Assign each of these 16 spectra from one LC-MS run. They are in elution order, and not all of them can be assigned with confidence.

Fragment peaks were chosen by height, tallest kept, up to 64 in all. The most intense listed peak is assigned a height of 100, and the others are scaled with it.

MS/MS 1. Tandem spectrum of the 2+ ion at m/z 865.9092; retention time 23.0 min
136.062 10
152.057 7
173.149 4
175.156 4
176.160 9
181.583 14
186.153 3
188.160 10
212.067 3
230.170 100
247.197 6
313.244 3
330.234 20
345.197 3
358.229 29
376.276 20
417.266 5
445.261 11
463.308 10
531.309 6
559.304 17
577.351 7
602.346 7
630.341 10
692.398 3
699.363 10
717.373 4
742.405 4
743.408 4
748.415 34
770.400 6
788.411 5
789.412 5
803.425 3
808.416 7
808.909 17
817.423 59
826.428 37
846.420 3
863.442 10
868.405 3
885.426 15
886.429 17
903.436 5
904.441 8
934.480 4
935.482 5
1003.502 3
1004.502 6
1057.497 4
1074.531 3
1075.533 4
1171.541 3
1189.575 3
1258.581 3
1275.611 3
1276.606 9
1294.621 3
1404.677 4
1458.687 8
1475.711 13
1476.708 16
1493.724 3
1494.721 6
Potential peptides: {"[TMT6plex]-QSNAS[Phospho]AN[Deamidated]GNNSK[TMT6plex]": "90%"}
Molecular formula: C60[13C]8H114N19[15N]2O29P
Precursor mass error: +0.0 ppm
Bonds covered: 10 of 11
Neutral mass: 1729.804 Da
Fragment annotation:
230.17 tag ion
330.23 a1
358.23 b1
376.28 y1
417.27 a2
445.26 b2
463.31 y2
531.31 a3
559.30 b3
577.35 y3
602.35 a4
630.34 b4
699.36 b5-H3PO4
748.42 y5
770.40 b6-H3PO4
846.42 y6-NH3
863.44 y6
885.43 b7-H3PO4
886.43 b7-H3PO4 isotope
934.48 y7
935.48 y7 isotope
1003.50 y8-H3PO4
1074.53 y9-H3PO4
1275.61 y11-H3PO4

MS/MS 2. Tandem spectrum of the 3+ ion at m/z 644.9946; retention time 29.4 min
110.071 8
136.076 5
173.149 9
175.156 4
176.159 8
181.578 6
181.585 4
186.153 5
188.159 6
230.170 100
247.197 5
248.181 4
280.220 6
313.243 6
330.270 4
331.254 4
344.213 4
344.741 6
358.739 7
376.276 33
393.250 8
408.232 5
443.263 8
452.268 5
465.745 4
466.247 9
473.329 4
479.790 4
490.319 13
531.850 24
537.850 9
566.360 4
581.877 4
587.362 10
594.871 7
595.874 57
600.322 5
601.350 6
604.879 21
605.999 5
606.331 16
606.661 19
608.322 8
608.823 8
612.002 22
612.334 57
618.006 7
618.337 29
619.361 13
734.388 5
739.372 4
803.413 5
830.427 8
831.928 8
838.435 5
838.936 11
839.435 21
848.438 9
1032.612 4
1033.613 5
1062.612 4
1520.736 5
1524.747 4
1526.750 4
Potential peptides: {"[TMT6plex]-K[TMT6plex]ES[Phospho]NSNDENK[TMT6plex] via the M+1 peak": "90%", "[TMT6plex]-K[TMT6plex]ESNS[Phospho]NDENK[TMT6plex] via the M+1 peak": "5%"}
The peaks do not settle the modification site.
Molecular formula: C68[13C]12H134N18[15N]3O31P
Bonds covered: 6 of 9
Neutral mass: 1931.962 Da (M+1 peak)
Fragment annotation (first sequence):
230.17 tag ion
358.74 b2++
376.28 y1
393.25 b3-H3PO4++
490.32 y2
601.35 y3-H2O
608.32 b7-H3PO4++
608.82 b7-H3PO4++ isotope
612.00 p-H3PO4+++
612.33 p-H3PO4+++ isotope
619.36 y3
734.39 y4
830.43 y5-H2O
848.44 y5

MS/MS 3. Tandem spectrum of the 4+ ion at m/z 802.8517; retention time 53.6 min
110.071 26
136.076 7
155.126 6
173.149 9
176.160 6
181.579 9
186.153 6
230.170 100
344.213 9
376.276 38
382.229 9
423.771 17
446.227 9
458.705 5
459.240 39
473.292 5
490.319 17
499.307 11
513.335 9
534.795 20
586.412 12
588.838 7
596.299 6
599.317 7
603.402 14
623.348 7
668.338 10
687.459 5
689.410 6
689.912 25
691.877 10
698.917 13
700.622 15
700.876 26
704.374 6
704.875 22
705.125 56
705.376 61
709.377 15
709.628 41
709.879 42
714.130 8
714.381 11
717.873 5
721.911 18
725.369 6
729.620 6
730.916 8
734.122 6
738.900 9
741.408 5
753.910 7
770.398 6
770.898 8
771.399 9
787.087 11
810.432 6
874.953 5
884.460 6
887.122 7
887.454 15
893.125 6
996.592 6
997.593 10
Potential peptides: {"[TMT6plex]-NDHK[TMT6plex]DES[Phospho]S[Phospho]VHS[Phospho]FNS[Phospho]SRLNK[TMT6plex]": "60%", "[TMT6plex]-NDHK[TMT6plex]DES[Phospho]S[Phospho]VHS[Phospho]FNSS[Phospho]RLNK[TMT6plex]": "20%", "[TMT6plex]-NDHK[TMT6plex]DESS[Phospho]VHS[Phospho]FNS[Phospho]S[Phospho]RLNK[TMT6plex]": "5%", "another sequence or form": "15%"}
The peaks do not settle the modification site.
Neutral mass: 3207.378 Da
Fragment annotation (first sequence):
110.07 imm. H
230.17 tag ion
344.21 b1
376.28 y1
423.77 y5++
459.24 b2
473.29 y2-NH3
490.32 y2
534.80 b5++
588.84 y8-H3PO4++
596.30 b3
599.32 b6++
603.40 y3

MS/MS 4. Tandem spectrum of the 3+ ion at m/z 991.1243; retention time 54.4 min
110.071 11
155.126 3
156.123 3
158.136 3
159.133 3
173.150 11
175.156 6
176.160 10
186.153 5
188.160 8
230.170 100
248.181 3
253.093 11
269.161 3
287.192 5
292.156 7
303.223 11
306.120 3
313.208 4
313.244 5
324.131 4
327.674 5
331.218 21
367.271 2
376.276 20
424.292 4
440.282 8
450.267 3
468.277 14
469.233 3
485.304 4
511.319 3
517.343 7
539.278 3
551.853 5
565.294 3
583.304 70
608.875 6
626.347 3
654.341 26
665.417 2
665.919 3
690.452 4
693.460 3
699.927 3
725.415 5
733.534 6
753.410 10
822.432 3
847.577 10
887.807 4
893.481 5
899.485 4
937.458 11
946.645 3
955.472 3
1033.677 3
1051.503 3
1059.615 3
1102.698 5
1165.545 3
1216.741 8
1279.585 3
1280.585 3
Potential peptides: unidentified
Neutral mass: 2970.351 Da

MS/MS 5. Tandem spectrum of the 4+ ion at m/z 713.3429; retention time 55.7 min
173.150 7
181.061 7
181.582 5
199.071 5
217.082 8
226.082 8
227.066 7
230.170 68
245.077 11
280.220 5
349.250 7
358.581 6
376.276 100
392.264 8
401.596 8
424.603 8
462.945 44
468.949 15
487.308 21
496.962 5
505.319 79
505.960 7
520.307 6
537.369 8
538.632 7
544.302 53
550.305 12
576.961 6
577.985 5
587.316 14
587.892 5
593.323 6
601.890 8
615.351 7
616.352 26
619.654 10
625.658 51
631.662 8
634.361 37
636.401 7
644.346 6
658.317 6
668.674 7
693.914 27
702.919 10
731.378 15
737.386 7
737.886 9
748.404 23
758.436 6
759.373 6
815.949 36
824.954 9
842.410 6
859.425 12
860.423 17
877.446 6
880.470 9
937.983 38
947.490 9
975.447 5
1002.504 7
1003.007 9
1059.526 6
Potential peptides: {"[TMT6plex]-K[TMT6plex]K[TMT6plex]EES[Phospho]DEDEDENEEK[TMT6plex] via the M+1 peak": "90%"}
Molecular formula: C104[13C]16H194N23[15N]4O49P
Bonds covered: 8 of 14
Neutral mass: 2849.342 Da (M+1 peak)
Fragment annotation:
217.08 internal DE-CO
227.07 internal DE-H2O
230.17 tag ion
245.08 internal DE
358.58 b3+++
376.28 y1
401.60 b4+++
487.31 y2-H2O
505.32 y2
537.37 b3++
576.96 b8+++
601.89 b4++
616.35 y3-H2O
634.36 y3
636.40 b5-H3PO4++
658.32 b10+++
693.91 b6-H3PO4++
731.38 y4-NH3
748.40 y4
758.44 b7-H3PO4++
815.95 b8-H3PO4++
860.42 y5-NH3
877.45 y5
880.47 b9-H3PO4++
937.98 b10-H3PO4++
975.45 y6-NH3
1002.50 b11-H3PO4++
1003.01 b11-H3PO4++ isotope
1059.53 b12-H3PO4++

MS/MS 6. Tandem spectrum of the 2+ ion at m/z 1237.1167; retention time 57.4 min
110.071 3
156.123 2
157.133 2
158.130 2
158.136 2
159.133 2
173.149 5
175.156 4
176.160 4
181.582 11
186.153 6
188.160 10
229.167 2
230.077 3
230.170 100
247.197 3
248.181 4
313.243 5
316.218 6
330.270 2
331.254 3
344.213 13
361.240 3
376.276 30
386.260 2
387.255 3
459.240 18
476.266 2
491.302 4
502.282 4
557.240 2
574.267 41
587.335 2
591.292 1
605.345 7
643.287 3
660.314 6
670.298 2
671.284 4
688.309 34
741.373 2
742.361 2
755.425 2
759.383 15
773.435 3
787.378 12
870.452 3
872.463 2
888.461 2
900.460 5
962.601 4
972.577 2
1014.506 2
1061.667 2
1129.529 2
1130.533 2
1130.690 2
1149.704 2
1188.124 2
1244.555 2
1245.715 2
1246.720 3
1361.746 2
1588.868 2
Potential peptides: {"[TMT6plex]-NDDNVINDDS[Phospho]VK[TMT6plex]NDK[TMT6plex] via the M+1 peak": "99%"}
Molecular formula: C91[13C]12H170N24[15N]3O40P
Bonds covered: 14 of 14
Neutral mass: 2472.219 Da (M+1 peak)
Fragment annotation:
230.08 internal DN
230.17 tag ion
316.22 a1
344.21 b1
376.28 y1
459.24 b2
491.30 y2
557.24 b3-NH3
574.27 b3
587.34 y3-H2O
605.35 y3
660.31 a4
670.30 b4-H2O
671.28 b4-NH3
688.31 b4
759.38 a5
787.38 b5
872.46 a6
900.46 b6
962.60 y4
1014.51 b7
1061.67 y5
1129.53 b8
1130.53 b8 isotope
1130.69 y6-H3PO4
1244.56 b9
1245.72 y7-H3PO4
1246.72 y7-H3PO4 isotope

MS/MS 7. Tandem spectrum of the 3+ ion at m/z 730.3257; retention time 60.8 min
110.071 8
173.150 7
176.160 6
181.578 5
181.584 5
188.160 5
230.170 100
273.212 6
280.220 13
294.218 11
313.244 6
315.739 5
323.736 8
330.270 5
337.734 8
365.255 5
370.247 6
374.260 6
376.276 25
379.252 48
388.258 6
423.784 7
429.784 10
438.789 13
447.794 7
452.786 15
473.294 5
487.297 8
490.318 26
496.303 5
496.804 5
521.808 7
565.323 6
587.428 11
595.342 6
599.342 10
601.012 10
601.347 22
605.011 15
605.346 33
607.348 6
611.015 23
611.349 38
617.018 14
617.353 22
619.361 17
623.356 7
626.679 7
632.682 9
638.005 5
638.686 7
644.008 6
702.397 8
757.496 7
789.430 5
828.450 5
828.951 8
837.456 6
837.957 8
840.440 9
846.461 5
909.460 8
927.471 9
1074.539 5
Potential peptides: {"[TMT6plex]-K[TMT6plex]ST[Phospho]FSS[Phospho]S[Phospho]M[Oxidation]ENK[TMT6plex]": "85%", "[TMT6plex]-K[TMT6plex]ST[Phospho]FS[Phospho]S[Phospho]SM[Oxidation]ENK[TMT6plex]": "5%"}
The peaks do not settle the modification site.
Molecular formula: C75[13C]12H147N17[15N]3O36P3S
Precursor mass error: +0.9 ppm
Bonds covered: 5 of 10
Neutral mass: 2187.955 Da
Fragment annotation (first sequence):
230.17 tag ion
294.22 b1++
337.73 b2++
376.28 y1
379.25 b3-H3PO4++
452.79 b4-H3PO4++
473.29 y2-NH3
490.32 y2
496.30 b5-H3PO4++
496.80 b5-H3PO4++ isotope
587.43 b1
601.35 y3-H2O
619.36 y3
702.40 y4-CH4SO
757.50 b3-H3PO4
837.46 b3-H2O

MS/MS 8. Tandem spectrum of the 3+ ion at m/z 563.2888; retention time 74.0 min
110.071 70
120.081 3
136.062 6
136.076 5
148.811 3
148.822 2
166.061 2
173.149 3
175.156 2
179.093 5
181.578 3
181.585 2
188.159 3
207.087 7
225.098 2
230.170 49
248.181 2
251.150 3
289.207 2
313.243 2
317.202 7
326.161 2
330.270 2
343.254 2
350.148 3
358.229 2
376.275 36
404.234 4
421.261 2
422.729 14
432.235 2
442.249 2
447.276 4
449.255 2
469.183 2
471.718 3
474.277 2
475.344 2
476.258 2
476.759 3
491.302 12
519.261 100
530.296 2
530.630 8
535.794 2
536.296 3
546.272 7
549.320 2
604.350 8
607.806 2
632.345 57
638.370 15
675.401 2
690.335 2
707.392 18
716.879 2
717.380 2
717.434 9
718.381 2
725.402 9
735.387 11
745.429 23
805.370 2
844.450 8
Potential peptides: {"[TMT6plex]-SSDLIHS[Phospho]FDK[TMT6plex] via the M+1 peak": "99%"}
Molecular formula: C66[13C]8H118N15[15N]2O25P
Bonds covered: 9 of 9
Neutral mass: 1686.845 Da (M+1 peak)
Fragment annotation:
110.07 imm. H
120.08 imm. F
230.17 tag ion
251.15 internal IH
289.21 a1
317.20 b1
376.28 y1
404.23 b2
422.73 y5-H3PO4++
471.72 y5++
474.28 y2-NH3
476.26 b7-H3PO4++
476.76 b7-H3PO4++ isotope
491.30 y2
519.26 b3
530.30 p-H3PO4+++
530.63 p-H3PO4+++ isotope
604.35 a4
632.35 b4
638.37 y3
707.39 y4-H3PO4
717.43 a5
745.43 b5
805.37 y4
844.45 y5-H3PO4

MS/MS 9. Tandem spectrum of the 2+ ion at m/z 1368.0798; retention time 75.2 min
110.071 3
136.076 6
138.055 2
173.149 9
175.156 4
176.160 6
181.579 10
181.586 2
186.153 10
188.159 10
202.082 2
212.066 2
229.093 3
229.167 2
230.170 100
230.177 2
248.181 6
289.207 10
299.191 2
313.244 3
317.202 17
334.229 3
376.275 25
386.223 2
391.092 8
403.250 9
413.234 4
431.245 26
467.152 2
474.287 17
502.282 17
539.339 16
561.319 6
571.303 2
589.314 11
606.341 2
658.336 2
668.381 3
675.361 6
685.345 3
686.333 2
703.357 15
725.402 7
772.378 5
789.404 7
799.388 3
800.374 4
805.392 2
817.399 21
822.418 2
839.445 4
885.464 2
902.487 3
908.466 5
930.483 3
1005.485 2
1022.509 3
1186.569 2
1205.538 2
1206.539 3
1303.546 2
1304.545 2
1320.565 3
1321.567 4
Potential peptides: {"[TMT6plex]-SNASNNIC[Carbamidomethyl]DDMYNS[Phospho]NGEYK[TMT6plex] via the M+1 peak": "95%"}
Molecular formula: C103[13C]8H171N28[15N]2O44PS2
Bonds covered: 14 of 18
Neutral mass: 2734.145 Da (M+1 peak)
Fragment annotation:
136.08 imm. Y
202.08 internal SN
229.09 internal NN
230.17 tag ion
289.21 a1
317.20 b1
376.28 y1
391.09 internal C[Carbamidomethyl]DD
403.25 a2
413.23 b2-H2O
431.25 b2
474.29 a3
502.28 b3
539.34 y2
561.32 a4
571.30 b4-H2O
589.31 b4
668.38 y3
675.36 a5
685.35 b5-H2O
686.33 b5-NH3
703.36 b5
725.40 y4
789.40 a6
799.39 b6-H2O
800.37 b6-NH3
817.40 b6
822.42 y5-NH3
839.45 y5
902.49 a7
908.47 y6-H3PO4
930.48 b7
1022.51 y7-H3PO4
1205.54 b9
1206.54 b9 isotope
1303.55 b10-NH3
1304.55 b10-NH3 isotope
1320.57 b10
1321.57 b10 isotope

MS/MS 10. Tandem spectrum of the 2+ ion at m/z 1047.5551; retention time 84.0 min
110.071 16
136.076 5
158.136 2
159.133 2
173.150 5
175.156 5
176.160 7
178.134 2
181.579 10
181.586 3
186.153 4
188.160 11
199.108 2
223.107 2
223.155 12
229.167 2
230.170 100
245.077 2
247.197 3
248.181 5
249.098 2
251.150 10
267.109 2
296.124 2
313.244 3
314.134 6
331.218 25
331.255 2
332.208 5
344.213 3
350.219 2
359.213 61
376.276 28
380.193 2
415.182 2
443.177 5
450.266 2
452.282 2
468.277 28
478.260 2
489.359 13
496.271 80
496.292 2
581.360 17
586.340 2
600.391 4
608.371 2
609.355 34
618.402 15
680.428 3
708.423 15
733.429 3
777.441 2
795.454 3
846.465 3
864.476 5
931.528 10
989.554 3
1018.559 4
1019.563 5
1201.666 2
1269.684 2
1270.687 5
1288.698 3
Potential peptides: {"[TMT6plex]-EHIVSS[Phospho]ISPTDELK[TMT6plex] via the M+1 peak": "90%", "[TMT6plex]-EHIVS[Phospho]SISPTDELK[TMT6plex] via the M+1 peak": "5%"}
The peaks do not settle the modification site.
Molecular formula: C83[13C]8H152N19[15N]2O32P
Bonds covered: 11 of 13
Neutral mass: 2093.096 Da (M+1 peak)
Fragment annotation (first sequence):
110.07 imm. H
199.11 internal PT
223.16 internal HI-CO
230.17 tag ion
245.08 internal DE
251.15 internal HI
296.12 internal PTD-H2O
314.13 internal PTD
331.22 a1
350.22 internal HIV
359.21 b1
376.28 y1
443.18 internal PTDE
468.28 a2
478.26 b2-H2O
489.36 y2
496.27 b2
581.36 a3
600.39 y3-H2O
609.36 b3
618.40 y3
680.43 a4
708.42 b4
733.43 y4
777.44 b5-H2O
795.45 b5
864.48 b6-H3PO4
931.53 y6
1018.56 y7
1019.56 y7 isotope

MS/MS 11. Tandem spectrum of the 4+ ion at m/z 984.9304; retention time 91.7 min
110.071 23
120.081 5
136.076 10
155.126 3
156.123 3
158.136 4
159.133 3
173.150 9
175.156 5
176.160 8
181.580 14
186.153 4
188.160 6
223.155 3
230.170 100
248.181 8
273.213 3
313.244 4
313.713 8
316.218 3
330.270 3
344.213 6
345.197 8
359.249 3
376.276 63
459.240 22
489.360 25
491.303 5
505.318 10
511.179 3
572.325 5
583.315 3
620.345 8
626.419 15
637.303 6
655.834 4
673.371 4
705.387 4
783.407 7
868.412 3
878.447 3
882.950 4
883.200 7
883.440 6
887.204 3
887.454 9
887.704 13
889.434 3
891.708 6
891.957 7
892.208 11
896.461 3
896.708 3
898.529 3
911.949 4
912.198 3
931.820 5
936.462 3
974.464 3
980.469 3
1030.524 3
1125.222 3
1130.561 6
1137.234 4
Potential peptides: unidentified
Neutral mass: 3935.692 Da

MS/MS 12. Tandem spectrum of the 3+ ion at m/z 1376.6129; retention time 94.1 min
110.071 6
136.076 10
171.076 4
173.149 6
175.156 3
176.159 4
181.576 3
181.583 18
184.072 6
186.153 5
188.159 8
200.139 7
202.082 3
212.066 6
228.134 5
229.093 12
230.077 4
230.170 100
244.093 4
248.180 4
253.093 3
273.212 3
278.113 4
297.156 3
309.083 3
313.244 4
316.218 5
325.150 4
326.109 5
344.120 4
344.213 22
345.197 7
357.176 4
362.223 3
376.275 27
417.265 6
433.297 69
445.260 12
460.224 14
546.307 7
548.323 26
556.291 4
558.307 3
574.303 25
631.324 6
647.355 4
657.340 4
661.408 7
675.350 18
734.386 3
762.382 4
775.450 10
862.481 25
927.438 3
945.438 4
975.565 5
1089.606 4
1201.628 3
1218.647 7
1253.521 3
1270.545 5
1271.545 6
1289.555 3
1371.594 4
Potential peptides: {"[TMT6plex]-NTETSSNNNDT[Phospho]PSNNNDTSSYNNIENISNIDGK[TMT6plex] via the M+2 peak": "45%", "[TMT6plex]-NTETSS[Phospho]NNNDTPSNNNDTSSYNNIENISNIDGK[TMT6plex] via the M+2 peak": "15%", "[TMT6plex]-NTETSSNNNDTPSNNNDTS[Phospho]SYNNIENISNIDGK[TMT6plex] via the M+2 peak": "10%", "[TMT6plex]-NTETSSNNNDTPS[Phospho]NNNDTSSYNNIENISNIDGK[TMT6plex] via the M+2 peak": "5%", "another sequence or form": "25%"}
The peaks do not settle the modification site.
Neutral mass: 4126.817 Da (M+2 peak)
Fragment annotation (first sequence):
136.08 imm. Y
184.07 internal SN-H2O
200.14 internal NI-CO
202.08 internal SN
228.13 internal NI
229.09 internal NN
230.08 internal ND
230.17 tag ion
244.09 internal EN
278.11 internal YN
316.22 a1
344.12 internal NND
344.21 b1
357.18 internal NIE
376.28 y1
417.27 a2
433.30 y2
445.26 b2
546.31 a3
548.32 y3
556.29 b3-H2O
574.30 b3
647.36 a4
657.34 b4-H2O
661.41 y4
675.35 b4
734.39 a5
762.38 b5
775.45 y5
862.48 y6
945.44 b7-H2O
975.57 y7
1089.61 y8
1201.63 y9-NH3
1218.65 y9

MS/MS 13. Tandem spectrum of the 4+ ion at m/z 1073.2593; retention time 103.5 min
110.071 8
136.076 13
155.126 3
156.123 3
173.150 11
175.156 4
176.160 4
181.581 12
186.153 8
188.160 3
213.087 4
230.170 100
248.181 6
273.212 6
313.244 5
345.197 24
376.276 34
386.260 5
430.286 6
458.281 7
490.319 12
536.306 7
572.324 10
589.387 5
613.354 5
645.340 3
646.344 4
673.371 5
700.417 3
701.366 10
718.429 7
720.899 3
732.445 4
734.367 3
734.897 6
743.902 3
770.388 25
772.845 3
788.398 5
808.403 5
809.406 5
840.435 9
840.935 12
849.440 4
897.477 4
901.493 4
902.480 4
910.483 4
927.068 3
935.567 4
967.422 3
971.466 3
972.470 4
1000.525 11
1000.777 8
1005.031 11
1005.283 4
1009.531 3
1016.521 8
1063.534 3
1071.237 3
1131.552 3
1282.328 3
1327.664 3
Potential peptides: {"[TMT6plex]-DLNES[Phospho]PK[TMT6plex]NEPDIVY[Phospho]EEK[TMT6plex]T[Phospho]IDNSNEVNK[TMT6plex]": "25%", "[TMT6plex]-DLNES[Phospho]PK[TMT6plex]NEPDIVYEEK[TMT6plex]T[Phospho]IDNS[Phospho]NEVNK[TMT6plex]": "20%", "[TMT6plex]-DLNESPK[TMT6plex]NEPDIVY[Phospho]EEK[TMT6plex]T[Phospho]IDNS[Phospho]NEVNK[TMT6plex]": "20%", "[TMT6plex]-DLNES[Phospho]PK[TMT6plex]NEPDIVY[Phospho]EEK[TMT6plex]TIDNS[Phospho]NEVNK[TMT6plex]": "15%", "another sequence or form": "20%"}
The peaks do not settle the modification site.
Neutral mass: 4289.008 Da
Fragment annotation (first sequence):
136.08 imm. Y
230.17 tag ion
345.20 b1
376.28 y1
430.29 a2
458.28 b2
490.32 y2
572.32 b3
589.39 y3
673.37 a4
700.42 y4-H2O
701.37 b4
718.43 y4
770.39 b5-H3PO4
840.44 b11-H3PO4++
840.94 b11-H3PO4++ isotope
901.49 y6-H2O
902.48 y6-NH3
910.48 internal PK[TMT6plex]NEPD
1016.52 y7-NH3
1131.55 y8-NH3

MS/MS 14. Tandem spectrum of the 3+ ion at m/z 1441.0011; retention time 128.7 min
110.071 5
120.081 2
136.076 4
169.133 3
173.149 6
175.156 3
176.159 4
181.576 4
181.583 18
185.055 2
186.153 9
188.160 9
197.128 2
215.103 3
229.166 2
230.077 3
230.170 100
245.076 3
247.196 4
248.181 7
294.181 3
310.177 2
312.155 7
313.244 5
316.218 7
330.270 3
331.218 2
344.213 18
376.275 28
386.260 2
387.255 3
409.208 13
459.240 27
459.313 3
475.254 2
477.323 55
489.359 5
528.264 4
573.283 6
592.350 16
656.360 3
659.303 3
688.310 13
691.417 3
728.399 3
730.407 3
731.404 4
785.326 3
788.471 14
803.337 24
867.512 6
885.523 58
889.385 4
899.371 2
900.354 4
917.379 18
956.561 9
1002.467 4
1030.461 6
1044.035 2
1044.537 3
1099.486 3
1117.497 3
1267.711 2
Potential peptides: {"[TMT6plex]-NDNDDNISLEELQK[TMT6plex]IDS[Phospho]DENDES[Phospho]LAPPVDTK[TMT6plex] via the M+1 peak": "85%", "[TMT6plex]-NDNDDNISLEELQK[TMT6plex]IDS[Phospho]DEN[Deamidated]DES[Phospho]LAPPVDTK[TMT6plex]": "10%"}
A deamidated peptide is hard to tell from a heavier isotope of the unmodified one.
Molecular formula: C166[13C]12H288N41[15N]3O75P2
Bonds covered: 16 of 30
Neutral mass: 4319.981 Da (M+1 peak)
Fragment annotation (first sequence):
169.13 internal PV-CO
197.13 internal PV
215.10 internal VD
230.08 internal DN
230.17 tag ion
245.08 internal DE
294.18 internal PPV
312.16 internal PVD
316.22 a1
344.21 b1
376.28 y1
409.21 internal PPVD
459.24 b2
459.31 y2-H2O
477.32 y2
573.28 b3
592.35 y3
688.31 b4
691.42 y4
785.33 b5-H2O
788.47 y5
803.34 b5
867.51 y6-H2O
885.52 y6
889.39 a6
899.37 b6-H2O
900.35 b6-NH3
917.38 b6
956.56 y7
1002.47 a7
1030.46 b7
1044.04 b14++
1044.54 b14++ isotope
1099.49 b8-H2O
1117.50 b8
1267.71 y10-H3PO4

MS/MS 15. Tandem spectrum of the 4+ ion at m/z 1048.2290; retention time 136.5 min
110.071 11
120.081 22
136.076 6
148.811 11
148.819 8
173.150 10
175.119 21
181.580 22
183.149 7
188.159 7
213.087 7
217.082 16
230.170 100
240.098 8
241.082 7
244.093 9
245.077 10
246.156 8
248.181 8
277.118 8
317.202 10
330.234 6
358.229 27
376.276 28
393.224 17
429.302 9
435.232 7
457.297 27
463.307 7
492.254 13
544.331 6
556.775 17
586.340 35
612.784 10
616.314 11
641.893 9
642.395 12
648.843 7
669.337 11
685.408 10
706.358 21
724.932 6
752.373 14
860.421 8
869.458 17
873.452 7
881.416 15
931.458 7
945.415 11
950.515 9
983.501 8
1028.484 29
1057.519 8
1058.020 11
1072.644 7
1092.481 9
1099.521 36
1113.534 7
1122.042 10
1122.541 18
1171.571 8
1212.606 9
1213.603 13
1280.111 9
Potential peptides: {"[TMT6plex]-QVEVS[Phospho]DNEEAADK[TMT6plex]EEEVTDEQLAFEM[Oxidation]FEFAR via the M+1 peak": "98%"}
Molecular formula: C171[13C]8H273N40[15N]2O69PS
Bonds covered: 10 of 30
Neutral mass: 4188.887 Da (M+1 peak)
Fragment annotation:
120.08 imm. F
175.12 y1
230.17 tag ion
246.16 y2
330.23 a1
358.23 b1
393.22 y3
429.30 a2
457.30 b2
544.33 internal ADK[TMT6plex]
586.34 b3
669.34 y5
685.41 b4
752.37 y6-CH4SO
869.46 b6-H3PO4
881.42 y7-CH4SO
945.42 y7
983.50 b7-H3PO4
1028.48 y8-CH4SO
1057.52 b15-H3PO4++
1058.02 b15-H3PO4++ isotope
1092.48 y8
1099.52 y9-CH4SO
1122.04 b16-H3PO4++
1122.54 b16-H3PO4++ isotope
1171.57 b17-H3PO4++
1212.61 y10-CH4SO
1213.60 y10-CH4SO isotope

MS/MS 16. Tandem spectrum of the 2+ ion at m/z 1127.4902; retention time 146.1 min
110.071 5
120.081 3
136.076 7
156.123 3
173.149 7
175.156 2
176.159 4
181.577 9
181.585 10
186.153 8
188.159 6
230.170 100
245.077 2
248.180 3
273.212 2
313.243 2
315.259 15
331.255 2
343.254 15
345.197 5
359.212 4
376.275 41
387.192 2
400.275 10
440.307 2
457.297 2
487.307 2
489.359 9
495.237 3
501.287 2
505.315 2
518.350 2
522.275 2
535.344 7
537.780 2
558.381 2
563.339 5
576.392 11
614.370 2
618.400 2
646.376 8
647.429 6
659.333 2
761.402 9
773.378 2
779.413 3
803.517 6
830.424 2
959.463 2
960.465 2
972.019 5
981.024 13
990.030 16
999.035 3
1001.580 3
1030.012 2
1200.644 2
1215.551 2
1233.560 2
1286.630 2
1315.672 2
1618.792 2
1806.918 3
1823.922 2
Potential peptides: {"[TMT6plex]-IGYT[Phospho]DS[Phospho]ES[Phospho]EGVASIK[TMT6plex]": "95%"}
Molecular formula: C82[13C]8H149N18[15N]2O40P3
Precursor mass error: -0.2 ppm
Bonds covered: 8 of 14
Neutral mass: 2252.966 Da
Fragment annotation:
136.08 imm. Y
230.17 tag ion
315.26 a1
343.25 b1
376.28 y1
400.28 b2
489.36 y2
535.34 a3
558.38 y3-H2O
563.34 b3
576.39 y3
646.38 b4-H3PO4
647.43 y4
761.40 b5-H3PO4
803.52 y6
1001.58 y8-H3PO4

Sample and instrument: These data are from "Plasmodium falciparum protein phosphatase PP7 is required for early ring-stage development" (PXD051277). The sample material stems from Plasmodium falciparum 3D7. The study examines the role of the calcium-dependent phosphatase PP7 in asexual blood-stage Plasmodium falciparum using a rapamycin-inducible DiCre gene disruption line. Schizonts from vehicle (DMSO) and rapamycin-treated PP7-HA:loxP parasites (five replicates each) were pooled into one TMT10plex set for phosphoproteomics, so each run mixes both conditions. The sample: strain: 3D7 DiCre PP7-HA:loxP; material: schizonts (saponin-lysed parasite pellet); medium: RPMI 1640 with Albumax II in human erythrocytes; extract: SMOAC phosphopeptide enrichment, basic reversed-phase fractionation; tmt channels: vehicle (DMSO) vs rapamycin-induced PP7 disruption, 5 each; fraction: fraction 4. enzyme=trypsin. Data were collected with HCD fragmentation on Orbitrap Eclipse.